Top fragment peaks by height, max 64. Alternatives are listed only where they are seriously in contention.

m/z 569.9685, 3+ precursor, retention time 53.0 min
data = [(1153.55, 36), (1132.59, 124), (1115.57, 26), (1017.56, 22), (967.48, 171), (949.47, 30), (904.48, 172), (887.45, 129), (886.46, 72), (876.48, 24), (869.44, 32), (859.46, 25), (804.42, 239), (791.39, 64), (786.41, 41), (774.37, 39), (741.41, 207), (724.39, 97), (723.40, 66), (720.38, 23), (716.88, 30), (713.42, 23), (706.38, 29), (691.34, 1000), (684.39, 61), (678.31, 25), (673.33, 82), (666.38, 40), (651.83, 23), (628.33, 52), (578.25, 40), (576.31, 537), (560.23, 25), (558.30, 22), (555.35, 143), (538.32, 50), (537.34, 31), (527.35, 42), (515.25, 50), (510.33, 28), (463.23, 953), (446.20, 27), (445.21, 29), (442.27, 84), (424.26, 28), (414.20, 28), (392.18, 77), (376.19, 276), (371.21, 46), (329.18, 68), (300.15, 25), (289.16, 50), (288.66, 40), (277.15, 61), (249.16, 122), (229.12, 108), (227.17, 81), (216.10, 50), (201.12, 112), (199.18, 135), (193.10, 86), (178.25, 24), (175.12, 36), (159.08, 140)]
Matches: {"LLTNLE[Carbamidomethyl]YLDLSSNR": "high, 90%"}
Modified residues: carbamidomethylation on E6 | Formula: C74H122N20O26 | Precursor error: -0.1 ppm | Cleavages seen: 11 of 13 | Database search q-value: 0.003 | Precursor neutral mass: 1706.884 Da | Order not fixed by the main ion series: T3-N4
Matched peaks: 175.12 (y1), 199.18 (a2), 201.12 (internal-LS), 216.10 (internal-TN), 227.17 (b2), 229.12 (internal-LD), 249.16 (internal-YL-CO), 277.15 (internal-YL), 288.66 (y5++), 289.16 (y2), 300.15 (internal-LE[Carbamidomethyl]), 329.18 (internal-LTN), 376.19 (y3), 392.18 (internal-YLD), 414.20 (internal-NLE[Carbamidomethyl]), 424.26 (b4-H2O), 442.27 (b4), 445.21 (y4-H2O), 446.20 (y4-NH3), 463.23 (y4), 515.25 (internal-TNLE[Carbamidomethyl]), 527.35 (a5), 537.34 (b5-H2O), 538.32 (b5-NH3), 555.35 (b5), 558.30 (y5-H2O), 576.31 (y5), 578.25 (internal-E[Carbamidomethyl]YLD), 673.33 (y6-H2O), 691.34 (y6), 713.42 (a6), 723.40 (b6-H2O), 724.39 (b6-NH3), 741.41 (b6), 786.41 (y7-H2O), 804.42 (y7), 876.48 (a7), 886.46 (b7-H2O), 887.45 (b7-NH3), 904.48 (b7), 949.47 (y8-H2O), 967.48 (y8), 1017.56 (b8), 1115.57 (b9-NH3), 1132.59 (b9), 1153.55 (y9)

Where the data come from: The origin of the sample is Arabidopsis thaliana. The digesting enzyme was trypsin. Instrument and fragmentation method: Orbitrap Fusion Lumos, HCD.